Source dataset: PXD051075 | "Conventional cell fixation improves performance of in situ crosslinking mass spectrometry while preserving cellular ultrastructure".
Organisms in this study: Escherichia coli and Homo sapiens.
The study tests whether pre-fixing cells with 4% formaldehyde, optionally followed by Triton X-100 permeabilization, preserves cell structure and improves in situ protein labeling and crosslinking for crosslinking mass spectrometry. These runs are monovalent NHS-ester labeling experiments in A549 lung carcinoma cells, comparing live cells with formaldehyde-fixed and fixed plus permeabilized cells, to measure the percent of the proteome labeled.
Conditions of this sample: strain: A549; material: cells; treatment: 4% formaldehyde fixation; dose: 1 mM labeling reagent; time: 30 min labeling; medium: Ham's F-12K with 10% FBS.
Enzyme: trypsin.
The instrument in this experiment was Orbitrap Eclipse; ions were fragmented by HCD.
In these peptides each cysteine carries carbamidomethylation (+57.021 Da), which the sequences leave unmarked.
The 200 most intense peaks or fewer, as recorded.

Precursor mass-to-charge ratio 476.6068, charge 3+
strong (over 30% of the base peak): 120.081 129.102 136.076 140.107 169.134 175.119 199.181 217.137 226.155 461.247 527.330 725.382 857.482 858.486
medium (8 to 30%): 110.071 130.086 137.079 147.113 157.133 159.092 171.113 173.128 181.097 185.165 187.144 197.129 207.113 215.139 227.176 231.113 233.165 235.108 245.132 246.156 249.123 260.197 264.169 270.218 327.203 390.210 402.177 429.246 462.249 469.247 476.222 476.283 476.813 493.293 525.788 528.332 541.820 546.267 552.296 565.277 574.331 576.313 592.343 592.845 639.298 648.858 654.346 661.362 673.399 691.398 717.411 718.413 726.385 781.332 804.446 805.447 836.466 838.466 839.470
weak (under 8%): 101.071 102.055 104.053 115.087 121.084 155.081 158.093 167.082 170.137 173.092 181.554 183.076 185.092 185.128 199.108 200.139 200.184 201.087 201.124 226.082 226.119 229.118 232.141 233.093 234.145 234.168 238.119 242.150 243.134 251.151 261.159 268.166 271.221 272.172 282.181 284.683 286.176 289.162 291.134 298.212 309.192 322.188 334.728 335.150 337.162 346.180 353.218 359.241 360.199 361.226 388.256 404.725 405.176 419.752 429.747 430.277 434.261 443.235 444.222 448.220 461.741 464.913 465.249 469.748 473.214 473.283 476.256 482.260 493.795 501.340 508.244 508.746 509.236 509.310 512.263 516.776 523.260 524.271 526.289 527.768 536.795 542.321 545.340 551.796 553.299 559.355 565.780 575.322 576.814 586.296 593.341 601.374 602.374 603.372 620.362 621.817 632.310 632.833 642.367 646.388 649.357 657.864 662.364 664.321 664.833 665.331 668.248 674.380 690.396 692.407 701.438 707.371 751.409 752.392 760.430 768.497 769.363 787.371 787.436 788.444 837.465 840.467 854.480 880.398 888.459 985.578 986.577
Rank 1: LMTPKPVSIATNR
Chance of being right: 99%
Also possible: none close
Molecular formula: C62H110N18O18S | Theoretical neutral mass: 1426.7966 Da | Intensity explained: 26% | Taxon: Homo sapiens | Observed mass: 1426.799 Da | Stretches of unproven order: none
Annotation: 175.119 -> y1, 289.162 -> y2, 390.210 -> y3, 461.247 -> y4, 574.331 -> y5, 661.362 -> y6, 760.430 -> y7, 857.482 -> y8, 429.246 -> y8++, 985.578 -> y9, 493.293 -> y9++, 541.820 -> y10++, 592.343 -> y11++, 657.864 -> y12++, 245.132 -> b2, 346.180 -> b3, 443.235 -> b4, 854.480 -> b8, 158.093 -> y1-NH3, 444.222 -> y4-NH3, 648.858 -> y12-H2O++, 836.466 -> b8-H2O, 217.137 -> a2, 268.166 -> int(IAT-H2O), 286.176 -> int(IAT), 309.192 -> int(TPK-H2O), 327.203 -> int(TPK), 509.310 -> int(PKPVS), 104.053 -> imm. M, 429.747 -> y8++ isotope, 462.249 -> y4 isotope, 493.795 -> y9++ isotope, 542.321 -> y10++ isotope, 592.845 -> y11++ isotope, 649.357 -> y12-H2O++ isotope, 662.364 -> y6 isotope, 837.465 -> b8-H2O isotope, 858.486 -> y8 isotope, 986.577 -> y9 isotope